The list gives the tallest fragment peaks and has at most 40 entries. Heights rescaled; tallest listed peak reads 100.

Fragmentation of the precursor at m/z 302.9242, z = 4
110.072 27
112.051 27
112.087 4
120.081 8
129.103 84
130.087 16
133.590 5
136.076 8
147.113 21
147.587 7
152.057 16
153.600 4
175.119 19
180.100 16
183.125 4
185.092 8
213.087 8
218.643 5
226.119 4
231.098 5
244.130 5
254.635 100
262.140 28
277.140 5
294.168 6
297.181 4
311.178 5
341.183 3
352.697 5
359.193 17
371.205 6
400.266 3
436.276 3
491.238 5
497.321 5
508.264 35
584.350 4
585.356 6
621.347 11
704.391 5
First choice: HRVDLTKPDK
Est. probability: 99%
Molecular formula: C52H89N17O16
Precursor error: +0.3 ppm
Intensity explained: 77%
Cleavages seen: 6 of 9
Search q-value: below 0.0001
Protein's organism: Neurospora crassa
Residues the ladder does not order: H1-R2, V3-D4, T6-K7
Peak annotations:
Imm-H	110.07
Imm-R-NH3	112.09
y1-H2O	129.10
y1-NH3	130.09
y1	147.11
b2^2	147.59
y3^2	180.10
internal PD-CO	185.09
internal PD	213.09
y2-H2O	244.13
b4^2	254.64
y2	262.14
b2-NH3	277.14
b2	294.17
b5^2	311.18
y3-H2O	341.18
b6-H2O^2	352.70
y3	359.19
internal RVD	371.21
b4-NH3	491.24
b4	508.26
b5	621.35
b6-H2O	704.39

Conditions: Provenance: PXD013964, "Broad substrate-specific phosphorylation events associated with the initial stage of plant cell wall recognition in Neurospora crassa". Species sampled: Neurospora crassa. Sample conditions: strain: FGSC 2489; genotype: wild type; medium: Vogel's salts, pre-grown on 2% sucrose; treatment: D-galacturonic acid + L-rhamnose; dose: 1 mM each; time: 2 minute. Digest: trypsin. The data come from Q Exactive.